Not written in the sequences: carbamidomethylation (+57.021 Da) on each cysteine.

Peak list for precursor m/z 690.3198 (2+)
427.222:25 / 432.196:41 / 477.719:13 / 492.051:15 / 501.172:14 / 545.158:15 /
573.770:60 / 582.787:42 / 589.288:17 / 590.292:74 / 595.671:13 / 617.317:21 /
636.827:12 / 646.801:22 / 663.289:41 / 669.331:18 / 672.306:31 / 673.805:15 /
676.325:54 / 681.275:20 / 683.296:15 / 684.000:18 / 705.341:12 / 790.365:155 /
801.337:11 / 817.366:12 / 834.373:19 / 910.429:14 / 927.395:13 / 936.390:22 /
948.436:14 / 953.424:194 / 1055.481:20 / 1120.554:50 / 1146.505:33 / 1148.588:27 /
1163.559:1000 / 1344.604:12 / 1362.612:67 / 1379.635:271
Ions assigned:
432.20 y3
589.29 y4
676.33 y5
790.37 y6
953.42 y7
1163.56 y9
646.80 y10^2
427.22 b4
590.29 b5
948.44 b8
936.39 y7-17
573.77 y9-17^2
1379.64 parent
Call: SEPIYNSR[Deamidated]CPR
Probability: 90%
Lower-ranked matches: none in contention
Modified residues: citrullination on R8
Precursor error: -3.6 ppm
Matched intensity: 77%
Backbone bonds with an ion: 7 of 10
Residues the ladder does not order: P3-I4, C9-R11

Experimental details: The protease here was trypsin. The data come from timsTOF Pro.